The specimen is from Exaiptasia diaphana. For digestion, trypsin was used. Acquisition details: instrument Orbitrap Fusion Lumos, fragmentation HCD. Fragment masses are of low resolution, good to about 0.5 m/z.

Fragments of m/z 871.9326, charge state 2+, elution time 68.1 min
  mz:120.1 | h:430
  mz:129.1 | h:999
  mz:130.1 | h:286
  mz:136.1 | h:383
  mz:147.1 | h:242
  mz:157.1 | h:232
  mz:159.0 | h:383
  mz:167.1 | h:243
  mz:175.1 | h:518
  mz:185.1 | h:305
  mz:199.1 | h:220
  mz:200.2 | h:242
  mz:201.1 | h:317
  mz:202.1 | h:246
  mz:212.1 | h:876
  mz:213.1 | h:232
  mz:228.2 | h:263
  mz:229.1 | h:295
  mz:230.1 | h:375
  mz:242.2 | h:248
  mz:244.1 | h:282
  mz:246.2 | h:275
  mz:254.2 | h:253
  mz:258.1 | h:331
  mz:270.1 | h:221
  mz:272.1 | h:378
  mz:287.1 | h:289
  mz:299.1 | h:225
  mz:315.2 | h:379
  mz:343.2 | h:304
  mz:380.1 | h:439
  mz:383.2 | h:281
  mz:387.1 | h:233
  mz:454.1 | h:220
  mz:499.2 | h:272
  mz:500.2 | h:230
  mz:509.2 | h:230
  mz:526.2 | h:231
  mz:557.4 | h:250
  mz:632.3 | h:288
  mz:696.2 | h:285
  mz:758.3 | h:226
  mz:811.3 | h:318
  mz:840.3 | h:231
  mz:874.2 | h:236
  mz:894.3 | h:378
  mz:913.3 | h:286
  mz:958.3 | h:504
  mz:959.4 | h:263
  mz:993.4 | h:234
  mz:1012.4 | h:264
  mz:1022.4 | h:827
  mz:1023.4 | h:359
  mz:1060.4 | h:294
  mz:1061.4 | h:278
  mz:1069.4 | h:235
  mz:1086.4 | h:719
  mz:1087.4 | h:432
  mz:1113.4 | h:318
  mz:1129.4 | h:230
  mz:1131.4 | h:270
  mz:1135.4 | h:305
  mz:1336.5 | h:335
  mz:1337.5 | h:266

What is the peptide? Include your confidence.
ASAISNIQFDQM(ox)FVR
ID confidence: 99%

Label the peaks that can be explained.
| m/z | ion |
|---|---|
| 120.1 | imm(F) |
| 157.1 | y1-18 |
| 159.0 | b2 |
| 175.1 | y1 |
| 212.1 | b3-18 |
| 230.1 | b3 |
| 315.2 | a4 |
| 343.2 | b4 |
| 526.2 | b6-18 |
| 696.2 | y5 |
| 811.3 | y6 |
| 958.3 | y7 |
| 959.4 | y7 M+1 |
| 1086.4 | y8 |
| 1087.4 | y8 M+1 |

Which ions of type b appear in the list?
b2, b3 and b4.

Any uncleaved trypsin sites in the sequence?
None were missed.